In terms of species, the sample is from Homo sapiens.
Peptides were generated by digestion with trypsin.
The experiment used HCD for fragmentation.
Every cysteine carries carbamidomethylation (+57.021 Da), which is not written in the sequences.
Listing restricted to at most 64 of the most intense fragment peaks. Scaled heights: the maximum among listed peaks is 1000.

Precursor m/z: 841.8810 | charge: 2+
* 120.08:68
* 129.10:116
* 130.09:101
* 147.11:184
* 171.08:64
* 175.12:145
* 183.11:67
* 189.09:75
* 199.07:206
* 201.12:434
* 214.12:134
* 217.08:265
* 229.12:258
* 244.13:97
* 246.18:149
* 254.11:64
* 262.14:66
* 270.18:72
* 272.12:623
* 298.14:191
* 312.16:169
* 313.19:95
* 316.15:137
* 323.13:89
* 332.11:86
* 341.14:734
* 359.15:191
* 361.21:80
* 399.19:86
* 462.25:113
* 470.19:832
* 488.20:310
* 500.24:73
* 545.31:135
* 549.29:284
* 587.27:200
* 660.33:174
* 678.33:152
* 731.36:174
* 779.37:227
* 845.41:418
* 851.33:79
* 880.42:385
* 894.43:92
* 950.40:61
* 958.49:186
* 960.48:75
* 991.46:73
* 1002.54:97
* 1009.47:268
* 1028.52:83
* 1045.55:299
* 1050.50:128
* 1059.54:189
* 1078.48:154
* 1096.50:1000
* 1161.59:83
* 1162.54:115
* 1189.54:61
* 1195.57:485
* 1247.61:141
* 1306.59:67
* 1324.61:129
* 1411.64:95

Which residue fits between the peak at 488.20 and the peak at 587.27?
Observed 99.07, residue mass 99.07, matched to valine (V).

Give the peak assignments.
| m/z | ion |
|---|---|
| 147.11 | y1 +K |
| 246.18 | y2 +V |
| 361.21 | y3 +D |
| 462.25 | y4 +T |
| 549.29 | y5 +S |
| 678.33 | y6 +E |
| 779.37 | y7 +T |
| 880.42 | y8 +T |
| 1009.47 | y9 +E |
| 1096.50 | y10 +S |
| 1195.57 | y11 +V |
| 1324.61 | y12 +E |
| 1411.64 | y13 +S |
| 272.12 | b2 +[+43.0058]-DL |
| 359.15 | b3 +S |
| 488.20 | b4 +E |
| 587.27 | b5 +V |
| 129.10 | y1-H2O |
| 130.09 | y1-NH3 |
| 991.46 | y9-H2O |
| 1078.48 | y10-H2O |
| 1306.59 | y12-H2O |
| 254.11 | b2-H2O |
| 341.14 | b3-H2O |
| 470.19 | b4-H2O |
| 244.13 | a2 |
| 171.08 | int ST-H2O |
| 183.11 | int LS-H2O |
| 189.09 | int ST |
| 199.07 | int SE-H2O |
| 201.12 | int LS |
| 217.08 | int SE |
| 229.12 | int EV |
| 298.14 | int SEV-H2O |
| 316.15 | int SEV |

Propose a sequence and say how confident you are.
[+43.0058]-DLSEVSETTESTDVK [99%]